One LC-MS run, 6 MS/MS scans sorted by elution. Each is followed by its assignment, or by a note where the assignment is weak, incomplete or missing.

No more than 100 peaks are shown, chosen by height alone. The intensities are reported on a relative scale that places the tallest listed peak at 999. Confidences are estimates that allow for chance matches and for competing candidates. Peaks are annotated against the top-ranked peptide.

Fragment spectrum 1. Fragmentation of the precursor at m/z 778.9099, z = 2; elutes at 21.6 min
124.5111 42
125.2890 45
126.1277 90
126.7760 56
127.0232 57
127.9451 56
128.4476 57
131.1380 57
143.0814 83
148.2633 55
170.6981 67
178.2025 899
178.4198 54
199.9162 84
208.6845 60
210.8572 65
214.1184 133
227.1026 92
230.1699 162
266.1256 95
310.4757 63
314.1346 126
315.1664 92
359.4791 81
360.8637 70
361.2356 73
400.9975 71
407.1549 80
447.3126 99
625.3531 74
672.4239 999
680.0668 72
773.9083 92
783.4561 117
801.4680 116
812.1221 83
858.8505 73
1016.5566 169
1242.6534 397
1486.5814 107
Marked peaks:
672.4239  y4
1242.6534  y9
1016.5566  y7
230.1699  tag ion
214.1184  b3
314.1346  internal-PES
783.4561  y5-H2O
801.4680  y5
447.3126  y2
227.1026  internal-PE
315.1664  b4
126.1277  tag reporter
143.0814  b2
131.1380  tag reporter
Best candidate: AAATPESQEPQAK[TMT6plex]
Probability correct: 99%
Bonds covered: 7 of 12

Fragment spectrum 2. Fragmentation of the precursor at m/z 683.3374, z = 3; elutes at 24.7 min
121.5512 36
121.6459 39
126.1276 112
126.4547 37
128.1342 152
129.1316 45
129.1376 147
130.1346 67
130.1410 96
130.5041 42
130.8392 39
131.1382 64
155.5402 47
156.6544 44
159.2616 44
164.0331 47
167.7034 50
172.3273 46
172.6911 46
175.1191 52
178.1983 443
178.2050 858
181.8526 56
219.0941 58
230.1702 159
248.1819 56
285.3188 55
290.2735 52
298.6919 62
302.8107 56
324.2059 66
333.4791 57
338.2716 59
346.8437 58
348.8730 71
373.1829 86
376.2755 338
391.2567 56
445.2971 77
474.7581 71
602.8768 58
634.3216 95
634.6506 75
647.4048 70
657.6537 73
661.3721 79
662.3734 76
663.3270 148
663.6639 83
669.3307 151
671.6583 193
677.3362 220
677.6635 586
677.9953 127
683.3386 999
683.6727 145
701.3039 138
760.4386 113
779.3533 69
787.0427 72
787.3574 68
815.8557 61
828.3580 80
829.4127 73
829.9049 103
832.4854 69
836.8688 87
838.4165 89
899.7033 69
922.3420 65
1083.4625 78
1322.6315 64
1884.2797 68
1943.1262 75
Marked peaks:
683.3386  precursor(3+)
677.6635  precursor-NH3(3+)
376.2755  y1
677.3362  precursor-H2O(3+)
230.1702  tag ion
128.1342  tag reporter
129.1376  tag reporter
683.6727  precursor(3+)+i
701.3039  b11(2+)
677.9953  precursor-NH3(3+)+i
126.1276  tag reporter
829.9049  y11-NH3(2+)
130.1410  tag reporter
838.4165  y11(2+)
836.8688  b13(2+)
373.1829  b3
828.3580  b13-NH3(2+)
1083.4625  b9-NH3
829.4127  y11-H2O(2+)
474.7581  y5(2+)
647.4048  y3
779.3533  b12(2+)
130.1346  tag reporter
324.2059  y3(2+)
131.1382  tag reporter
129.1316  tag reporter
Best candidate: ESRPSEEREWDRDK[TMT6plex]
Probability correct: 55%

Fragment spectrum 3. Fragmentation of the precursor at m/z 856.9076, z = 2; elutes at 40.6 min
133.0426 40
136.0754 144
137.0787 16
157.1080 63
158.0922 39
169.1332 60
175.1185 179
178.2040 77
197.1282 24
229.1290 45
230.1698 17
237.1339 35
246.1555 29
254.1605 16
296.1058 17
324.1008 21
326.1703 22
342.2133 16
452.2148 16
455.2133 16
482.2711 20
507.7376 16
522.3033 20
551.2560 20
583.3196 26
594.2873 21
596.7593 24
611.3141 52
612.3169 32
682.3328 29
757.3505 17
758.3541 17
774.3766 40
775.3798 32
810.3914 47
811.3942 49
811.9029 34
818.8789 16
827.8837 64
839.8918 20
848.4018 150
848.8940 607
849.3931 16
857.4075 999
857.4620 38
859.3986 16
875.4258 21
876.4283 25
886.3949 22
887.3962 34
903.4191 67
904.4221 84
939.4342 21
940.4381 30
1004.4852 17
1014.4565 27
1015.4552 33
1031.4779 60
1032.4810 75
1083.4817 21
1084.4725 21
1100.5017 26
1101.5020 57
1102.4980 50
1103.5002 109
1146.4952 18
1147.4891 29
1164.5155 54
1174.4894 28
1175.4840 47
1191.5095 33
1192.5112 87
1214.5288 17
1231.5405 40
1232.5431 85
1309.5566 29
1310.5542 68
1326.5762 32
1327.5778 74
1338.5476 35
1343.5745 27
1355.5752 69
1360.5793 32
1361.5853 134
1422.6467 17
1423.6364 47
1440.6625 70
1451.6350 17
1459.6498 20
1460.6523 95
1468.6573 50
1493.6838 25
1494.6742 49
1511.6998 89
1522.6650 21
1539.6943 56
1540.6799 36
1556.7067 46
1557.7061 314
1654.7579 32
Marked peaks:
175.1185  y1
136.0754  immonium Y
1032.4810  b8+i
903.4191  b7
157.1080  y1-H2O
1031.4779  b8
611.3141  b5
811.3942  y6+i
810.3914  y6
1556.7067  y12
229.1290  y2-NH3
774.3766  b6
1231.5405  y9
133.0426  immonium C(cam)
158.0922  y1-NH3
237.1339  b2-NH3
1191.5095  b9
1015.4552  b8-NH3+i
1360.5793  y10
612.3169  b5+i
775.3798  b6+i
682.3328  y5
246.1555  y2
1174.4894  b9-NH3
1014.4565  b8-NH3
583.3196  a5
326.1703  internal-PVE
886.3949  b7-NH3
875.4258  a7
939.4342  y7
594.2873  b5-NH3
482.2711  b4
522.3033  y4
1459.6498  y11
757.3505  b6-NH3
342.2133  y3-NH3
137.0787  immonium Y+i
452.2148  b7(2+)
254.1605  b2
455.2133  internal-PVEE
Best candidate: RPVEEYEQC[Carbamidomethyl]YLAR
Probability correct: 99%
Bonds covered: 11 of 12

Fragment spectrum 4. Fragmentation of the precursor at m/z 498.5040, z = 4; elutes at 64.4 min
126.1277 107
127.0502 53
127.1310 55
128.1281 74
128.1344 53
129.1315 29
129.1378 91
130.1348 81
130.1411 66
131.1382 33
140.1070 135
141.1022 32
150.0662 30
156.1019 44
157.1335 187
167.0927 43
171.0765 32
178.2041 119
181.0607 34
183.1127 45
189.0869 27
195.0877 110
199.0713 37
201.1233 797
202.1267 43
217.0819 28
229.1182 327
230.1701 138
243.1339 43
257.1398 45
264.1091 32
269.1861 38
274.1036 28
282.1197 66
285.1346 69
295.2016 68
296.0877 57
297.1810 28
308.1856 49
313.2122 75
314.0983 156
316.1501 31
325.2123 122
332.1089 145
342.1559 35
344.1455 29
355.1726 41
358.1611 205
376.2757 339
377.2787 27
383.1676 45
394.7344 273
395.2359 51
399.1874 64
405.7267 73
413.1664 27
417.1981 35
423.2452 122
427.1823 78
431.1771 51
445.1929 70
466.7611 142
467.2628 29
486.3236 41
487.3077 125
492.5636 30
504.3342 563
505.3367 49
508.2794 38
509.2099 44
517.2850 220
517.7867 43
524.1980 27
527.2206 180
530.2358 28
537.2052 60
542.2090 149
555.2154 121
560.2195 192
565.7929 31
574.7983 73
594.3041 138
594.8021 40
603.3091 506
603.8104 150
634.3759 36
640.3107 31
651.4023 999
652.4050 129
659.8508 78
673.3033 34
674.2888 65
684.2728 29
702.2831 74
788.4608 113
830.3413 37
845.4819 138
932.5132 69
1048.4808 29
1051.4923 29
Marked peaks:
651.4023  y3
201.1233  a2
504.3342  y2
603.3091  y9(2+)
376.2757  y1
229.1182  b2
394.7344  y4(2+)
517.2850  y7(2+)
358.1611  b3
560.2195  b5
314.0983  internal-ESD-H2O
603.8104  y9(2+)+i
542.2090  b5-H2O
332.1089  internal-ESD
466.7611  y6(2+)
845.4819  y5
230.1701  tag ion
594.3041  y9-H2O(2+)
652.4050  y3+i
487.3077  y2-NH3
423.2452  y5(2+)
788.4608  y4
195.0877  internal-GH
126.1277  tag reporter
129.1378  tag reporter
130.1348  tag reporter
427.1823  b4-H2O
659.8508  y10(2+)
128.1281  tag reporter
574.7983  y8(2+)
445.1929  b4
285.1346  internal-HF
932.5132  y6
130.1411  tag reporter
282.1197  internal-SGH
127.1310  tag reporter
128.1344  tag reporter
395.2359  y4(2+)+i
505.3367  y2+i
383.1676  internal-TSGH
257.1398  internal-HF-CO
167.0927  internal-GH-CO
202.1267  a2+i
243.1339  internal-LE
517.7867  y7(2+)+i
486.3236  y2-H2O
594.8021  y9-H2O(2+)+i
508.2794  y7-H2O(2+)
199.0713  internal-ES-H2O
634.3759  y3-NH3
417.1981  a4
342.1559  internal-GHF
673.3033  b6
131.1382  tag reporter
264.1091  internal-SGH-H2O
171.0765  internal-TS-H2O
565.7929  y8-H2O(2+)
316.1501  internal-SDI
467.2628  y6(2+)+i
129.1315  tag reporter
217.0819  internal-ES
274.1036  internal-GDT
189.0869  internal-TS
377.2787  y1+i
Best candidate: DLESDIIGDTSGHFQK[TMT6plex]
Probability correct: 99%
Bonds covered: 14 of 15

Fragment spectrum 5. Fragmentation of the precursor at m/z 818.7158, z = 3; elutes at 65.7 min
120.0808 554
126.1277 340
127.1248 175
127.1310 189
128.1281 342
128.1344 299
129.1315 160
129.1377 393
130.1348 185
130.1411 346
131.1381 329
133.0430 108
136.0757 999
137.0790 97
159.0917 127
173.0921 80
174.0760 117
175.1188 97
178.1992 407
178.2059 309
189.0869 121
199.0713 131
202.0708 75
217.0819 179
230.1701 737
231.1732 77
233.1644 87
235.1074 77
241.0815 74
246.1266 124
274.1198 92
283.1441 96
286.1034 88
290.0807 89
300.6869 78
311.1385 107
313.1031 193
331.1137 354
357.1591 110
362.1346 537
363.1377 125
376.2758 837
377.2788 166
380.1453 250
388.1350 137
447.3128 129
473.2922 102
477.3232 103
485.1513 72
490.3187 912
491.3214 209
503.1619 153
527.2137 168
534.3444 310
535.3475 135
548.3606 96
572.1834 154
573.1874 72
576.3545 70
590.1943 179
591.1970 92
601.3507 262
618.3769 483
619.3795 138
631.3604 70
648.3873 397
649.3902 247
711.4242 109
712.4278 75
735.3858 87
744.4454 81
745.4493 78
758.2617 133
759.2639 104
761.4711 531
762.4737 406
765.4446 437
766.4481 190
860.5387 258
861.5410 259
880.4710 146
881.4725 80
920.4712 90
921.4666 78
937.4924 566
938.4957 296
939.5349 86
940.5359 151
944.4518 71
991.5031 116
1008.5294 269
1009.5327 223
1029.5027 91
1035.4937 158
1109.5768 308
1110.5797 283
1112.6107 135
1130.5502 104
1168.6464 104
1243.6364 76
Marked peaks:
136.0757  immonium Y
490.3187  y2
376.2758  y1
230.1701  tag ion
937.4924  y6
120.0808  immonium F
362.1346  b3-H2O
618.3769  y3
765.4446  y4
129.1377  tag reporter
130.1411  tag reporter
128.1281  tag reporter
126.1277  tag reporter
131.1381  tag reporter
1109.5768  y8
128.1344  tag reporter
938.4957  y6+i
1110.5797  y8+i
1008.5294  y7
601.3507  y3-NH3
380.1453  b3
1009.5327  y7+i
491.3214  y2+i
766.4481  y4+i
127.1310  tag reporter
130.1348  tag reporter
217.0819  b2
127.1248  tag reporter
527.2137  b4
377.2788  y1+i
129.1315  tag reporter
880.4710  y5
619.3795  y3+i
199.0713  b2-H2O
363.1377  b3-H2O+i
246.1266  internal-C[Carbamidomethyl]I-CO
189.0869  a2
991.5031  y7-NH3
133.0430  immonium C(cam)
311.1385  internal-YF
473.2922  y2-NH3
137.0790  immonium Y+i
283.1441  internal-YF-CO
274.1198  internal-C[Carbamidomethyl]I
920.4712  y6-NH3
290.0807  internal-EC[Carbamidomethyl]
173.0921  internal-TA
881.4725  y5+i
921.4666  y6-NH3+i
231.1732  tag ion+i
Best candidate: DTYFLSSEEC[Carbamidomethyl]ITAGDFQNK[TMT6plex]
Probability correct: 99%
Bonds covered: 11 of 18

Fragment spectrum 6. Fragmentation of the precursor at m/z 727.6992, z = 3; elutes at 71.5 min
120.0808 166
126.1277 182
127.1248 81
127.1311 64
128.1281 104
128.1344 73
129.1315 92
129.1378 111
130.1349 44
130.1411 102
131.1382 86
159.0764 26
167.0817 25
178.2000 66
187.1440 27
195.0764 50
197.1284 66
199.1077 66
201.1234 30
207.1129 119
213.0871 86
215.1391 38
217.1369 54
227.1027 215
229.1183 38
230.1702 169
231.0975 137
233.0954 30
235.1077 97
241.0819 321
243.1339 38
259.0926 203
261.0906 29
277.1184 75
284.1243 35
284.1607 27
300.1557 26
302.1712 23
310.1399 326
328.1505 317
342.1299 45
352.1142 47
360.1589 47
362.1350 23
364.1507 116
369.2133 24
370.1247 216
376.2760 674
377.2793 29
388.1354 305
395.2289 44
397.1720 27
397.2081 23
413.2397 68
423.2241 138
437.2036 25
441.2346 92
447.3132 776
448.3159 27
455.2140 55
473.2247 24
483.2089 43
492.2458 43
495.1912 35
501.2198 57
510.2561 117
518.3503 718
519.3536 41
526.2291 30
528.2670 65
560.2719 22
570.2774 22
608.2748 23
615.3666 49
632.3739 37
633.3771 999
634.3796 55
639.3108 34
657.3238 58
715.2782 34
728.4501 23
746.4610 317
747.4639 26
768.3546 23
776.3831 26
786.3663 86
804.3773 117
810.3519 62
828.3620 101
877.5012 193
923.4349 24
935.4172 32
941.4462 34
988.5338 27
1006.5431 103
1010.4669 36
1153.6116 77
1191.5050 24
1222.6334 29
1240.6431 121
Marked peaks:
633.3771  y4
447.3132  y2
518.3503  y3
376.2760  y1
310.1399  internal-PET-H2O
241.0819  b2-H2O
328.1505  internal-PET
746.4610  y5
388.1354  b3
370.1247  b3-H2O
227.1027  internal-PE
259.0926  b2
877.5012  y6
126.1277  tag reporter
230.1702  tag ion
120.0808  immonium F
231.0975  a2
1240.6431  y9
207.1129  internal-SF-CO
364.1507  internal-SFE
129.1378  tag reporter
128.1281  tag reporter
1006.5431  y7
130.1411  tag reporter
828.3620  b7
235.1077  internal-SF
129.1315  tag reporter
441.2346  internal-IPET
131.1382  tag reporter
127.1248  tag reporter
1153.6116  y8
277.1184  internal-FE
128.1344  tag reporter
199.1077  internal-PE-CO
197.1284  internal-TI-H2O
528.2670  internal-PETIS
127.1311  tag reporter
810.3519  b7-H2O
501.2198  b4
634.3796  y4+i
615.3666  y4-H2O
360.1589  internal-MLD
130.1349  tag reporter
483.2089  b4-H2O
519.3536  y3+i
215.1391  internal-TI
243.1339  internal-EI
229.1183  internal-LD
1010.4669  b9-H2O
495.1912  internal-SFEM
941.4462  b8
233.0954  internal-EM-CO
201.1234  internal-IS
1222.6334  y9-H2O
377.2793  y1+i
261.0906  internal-EM
988.5338  y7-H2O
187.1440  internal-TI-CO
284.1607  internal-TIS-H2O
448.3159  y2+i
747.4639  y5+i
300.1557  internal-LDA
923.4349  b8-H2O
473.2247  a4
302.1712  internal-TIS
Best candidate: EEEIPETISFEMLDAAK[TMT6plex]
Probability correct: 99%
Bonds covered: 13 of 16

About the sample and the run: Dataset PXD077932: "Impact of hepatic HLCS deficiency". The sample under study is from Mus musculus. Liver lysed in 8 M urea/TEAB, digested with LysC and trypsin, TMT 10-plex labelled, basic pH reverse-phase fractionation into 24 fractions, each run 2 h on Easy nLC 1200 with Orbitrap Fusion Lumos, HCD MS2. Recorded for this sample: run type: fraction series; material: liver; genotype: Hlcs floxed; time: 24 h fasted; tmt mix: eGFP-injected control and iCre-injected Hlcs liver knockout; fraction: 21. Proteolytic enzyme: trypsin. Instrument: Orbitrap Fusion Lumos, HCD.